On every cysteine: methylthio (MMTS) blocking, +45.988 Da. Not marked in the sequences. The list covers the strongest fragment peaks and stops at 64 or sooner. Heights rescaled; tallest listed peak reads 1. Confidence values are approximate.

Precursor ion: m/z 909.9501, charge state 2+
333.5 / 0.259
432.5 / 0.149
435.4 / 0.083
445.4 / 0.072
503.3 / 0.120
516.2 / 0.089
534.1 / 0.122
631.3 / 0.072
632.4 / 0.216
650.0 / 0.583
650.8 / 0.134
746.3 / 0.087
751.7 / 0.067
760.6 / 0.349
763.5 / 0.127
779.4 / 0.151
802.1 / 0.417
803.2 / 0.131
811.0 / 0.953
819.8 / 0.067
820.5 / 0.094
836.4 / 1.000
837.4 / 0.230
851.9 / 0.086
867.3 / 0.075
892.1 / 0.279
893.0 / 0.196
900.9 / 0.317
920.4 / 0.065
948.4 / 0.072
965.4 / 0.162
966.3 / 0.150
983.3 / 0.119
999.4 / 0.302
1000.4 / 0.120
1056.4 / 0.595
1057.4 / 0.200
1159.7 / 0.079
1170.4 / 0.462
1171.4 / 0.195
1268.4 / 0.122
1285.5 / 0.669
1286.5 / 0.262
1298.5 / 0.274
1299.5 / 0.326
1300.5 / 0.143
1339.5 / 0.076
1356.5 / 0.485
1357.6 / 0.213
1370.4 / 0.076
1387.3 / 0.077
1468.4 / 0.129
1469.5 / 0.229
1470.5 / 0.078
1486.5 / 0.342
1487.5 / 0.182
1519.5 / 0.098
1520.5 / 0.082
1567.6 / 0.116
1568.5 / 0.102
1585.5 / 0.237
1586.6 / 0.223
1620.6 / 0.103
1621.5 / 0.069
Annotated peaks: y5 (503.3) | y6 +E (632.4) | y7 +F (779.4) | y8 +G (836.4) | y9 +Y (999.4) | y10 +G (1056.4) | y11 +N (1170.4) | y12 +D (1285.5) | y13 +A (1356.5) | y14 +Y (1519.5) | y14^2 (760.6) | y15 +T (1620.6) | y15^2 (811.0) | b5 (534.1) | b7 +DN (763.5) | b8 +G (820.5) | b9 +Y (983.3) | b13 (1387.3) | b14 +V (1486.5) | b15 +V (1585.5) | y12-NH3 (1268.4) | y13-NH3 (1339.5) | b5-H2O (516.2) | b6-H2O (631.3) | b7-NH3 (746.3) | b9-H2O (965.4) | b12-H2O (1298.5) | b12-NH3 (1299.5) | b13-NH3 (1370.4) | b14-H2O (1468.4) | b14-NH3 (1469.5) | b15-H2O (1567.6) | prec-H2O^2 (900.9) | y8 iso1 (837.4) | y9 iso1 (1000.4) | y10 iso1 (1057.4) | y11 iso1 (1171.4) | y12 iso1 (1286.5) | b12-NH3 iso1 (1300.5) | y13 iso1 (1357.6) | b14-NH3 iso1 (1470.5) | b14 iso1 (1487.5) | y14 iso1 (1520.5) | b15-H2O iso1 (1568.5) | b15 iso1 (1586.6) | y15 iso1 (1621.5)
Possible sequences: {"VVTYADNGYGFEAVVSK": 0.99}
Mods: none; Chemical formula: C83H123N19O27; Monoisotopic mass: 1817.8836 Da; Precursor error: +1.1 ppm; Matched intensity: 78%; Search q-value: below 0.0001; Protein: Cuticle protein (BEMITA_LOCUS4210, A0A9P0A675); Location: 168-184; Measured neutral mass: 1817.886 Da; Stretches of unproven order: S16-K17

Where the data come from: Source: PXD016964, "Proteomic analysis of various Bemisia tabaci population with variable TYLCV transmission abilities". Sample source (organism): Bemisia tabaci. Recorded for this sample: material: whole adult insects; medium: cotton seedlings. The digestion used trypsin. MS/MS acquired on LTQ Orbitrap Velos. Fragment m/z values are accurate only to about 0.5.